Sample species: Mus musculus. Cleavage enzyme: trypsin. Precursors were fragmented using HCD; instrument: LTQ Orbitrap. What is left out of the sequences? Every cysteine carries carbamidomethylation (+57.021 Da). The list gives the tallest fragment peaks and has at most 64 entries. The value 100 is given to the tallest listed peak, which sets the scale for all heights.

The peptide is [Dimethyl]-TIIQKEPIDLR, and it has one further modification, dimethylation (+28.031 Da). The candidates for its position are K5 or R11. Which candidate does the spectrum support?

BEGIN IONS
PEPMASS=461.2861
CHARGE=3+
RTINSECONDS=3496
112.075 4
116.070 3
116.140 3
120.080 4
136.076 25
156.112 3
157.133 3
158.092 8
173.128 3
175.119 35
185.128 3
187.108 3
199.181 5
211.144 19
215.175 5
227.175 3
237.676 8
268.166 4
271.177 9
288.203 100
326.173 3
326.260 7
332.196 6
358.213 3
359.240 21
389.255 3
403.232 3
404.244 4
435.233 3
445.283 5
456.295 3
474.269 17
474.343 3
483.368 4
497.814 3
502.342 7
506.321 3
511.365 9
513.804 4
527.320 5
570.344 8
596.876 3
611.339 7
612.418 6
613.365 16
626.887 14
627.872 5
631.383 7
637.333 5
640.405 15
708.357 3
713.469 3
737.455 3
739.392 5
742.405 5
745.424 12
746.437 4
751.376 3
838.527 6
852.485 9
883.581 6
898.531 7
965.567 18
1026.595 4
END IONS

The site that agrees with y1 at 175.119, y2 at 288.203 and y5 at 613.365 is K5 and not R11. Result: site K5, [Dimethyl]-TIIQK[Dimethyl]EPIDLR.

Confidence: 90%
Marked peaks: y1-NH3 (158.092), y1 (175.119), int. II-CO (199.181), int. PI (211.144), a2 (215.175), int. II (227.175), y2-NH3 (271.177), y2 (288.203), int. PID (326.173), y3 (403.232), y8 2+ (513.804), int. IQK[Dimethyl]E (527.320), y9 2+ (570.344), y5 (613.365), y10 2+ (626.887), y6 (742.405), y7 (898.531), y8 (1026.595)